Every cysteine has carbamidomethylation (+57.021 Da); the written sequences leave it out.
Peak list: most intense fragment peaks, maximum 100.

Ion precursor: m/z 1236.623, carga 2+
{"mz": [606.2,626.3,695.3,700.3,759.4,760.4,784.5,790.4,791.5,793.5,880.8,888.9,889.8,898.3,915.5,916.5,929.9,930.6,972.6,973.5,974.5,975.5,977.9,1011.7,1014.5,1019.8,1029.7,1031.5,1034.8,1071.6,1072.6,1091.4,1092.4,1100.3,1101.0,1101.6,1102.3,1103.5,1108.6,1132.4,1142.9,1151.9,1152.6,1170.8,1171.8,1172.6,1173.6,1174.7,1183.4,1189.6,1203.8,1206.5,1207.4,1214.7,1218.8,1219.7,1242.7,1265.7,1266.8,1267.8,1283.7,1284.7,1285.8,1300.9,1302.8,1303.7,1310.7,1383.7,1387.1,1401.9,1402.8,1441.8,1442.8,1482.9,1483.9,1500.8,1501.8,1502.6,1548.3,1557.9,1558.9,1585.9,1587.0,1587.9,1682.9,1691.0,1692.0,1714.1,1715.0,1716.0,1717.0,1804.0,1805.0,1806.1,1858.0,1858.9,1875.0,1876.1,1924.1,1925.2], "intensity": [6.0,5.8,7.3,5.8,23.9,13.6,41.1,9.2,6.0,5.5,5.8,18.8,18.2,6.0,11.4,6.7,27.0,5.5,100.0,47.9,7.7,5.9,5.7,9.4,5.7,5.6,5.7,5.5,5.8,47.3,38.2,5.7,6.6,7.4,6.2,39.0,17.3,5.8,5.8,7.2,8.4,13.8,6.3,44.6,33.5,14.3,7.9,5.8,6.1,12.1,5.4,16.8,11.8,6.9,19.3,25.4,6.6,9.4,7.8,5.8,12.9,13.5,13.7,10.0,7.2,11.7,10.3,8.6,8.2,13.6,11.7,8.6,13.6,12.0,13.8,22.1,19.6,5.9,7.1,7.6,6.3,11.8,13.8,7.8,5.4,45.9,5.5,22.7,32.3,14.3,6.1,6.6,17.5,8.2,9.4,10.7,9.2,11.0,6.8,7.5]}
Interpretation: VATPGTAASMGSSAIVVGRPITQADD, 99%
Elemental formula: C103H174N30O38S | Calculated monoisotopic mass: 2471.2326 Da | Share of listed intensity explained: 54% | Cleavages seen: 12 of 25 | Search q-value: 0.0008 | Source protein: Orotidine 5'-phosphate decarboxylase (pyrF, U1FGF9) | Organism: Cutibacterium granulosum | Precursor neutral mass: 2471.231 Da | Cleavage: one end was not made by the enzyme | Order not fixed by the main ion series: V1-A2, T3-A7, S9-M10, G11-S12, S13-A14, P20-I21, T22-D26
Interpreted peaks: y7 at 759.4 | y7 M+1 at 760.4 | y16-H2O++ at 784.5 | y16++ at 793.5 | y8 at 915.5 | y9 at 972.6 | y9 M+1 at 973.5 | b12 at 1031.5 | y10 at 1071.6 | y10 M+1 at 1072.6 | y24++ at 1151.9 | y11-H2O at 1152.6 | y11 at 1170.8 | y11 M+1 at 1171.8 | b14 at 1189.6 | y12-H2O at 1265.7 | y12 at 1283.7 | b15-H2O at 1284.7 | b15-H2O M+1 at 1285.8 | b15 at 1302.8 | b16-H2O at 1383.7 | b16 at 1401.9 | b16 M+1 at 1402.8 | y14 at 1441.8 | b17-H2O at 1482.9 | b17-H2O M+1 at 1483.9 | b17 at 1500.8 | b17 M+1 at 1501.8 | b18 at 1557.9 | b18 M+1 at 1558.9 | y16 at 1585.9 | y16 M+1 at 1587.0 | b19 at 1714.1 | y18 at 1804.0 | y19-NH3 at 1858.0 | y19-NH3 M+1 at 1858.9 | y19 at 1875.0 | y19 M+1 at 1876.1 | b21 at 1924.1 | b21 M+1 at 1925.2

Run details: Material from Cutibacterium granulosum DSM 20700 was analysed. Digestion: trypsin. The instrument in this experiment was Orbitrap Fusion Lumos; ions were fragmented by CID. Low-resolution MS/MS; allow 0.5 m/z on fragment masses.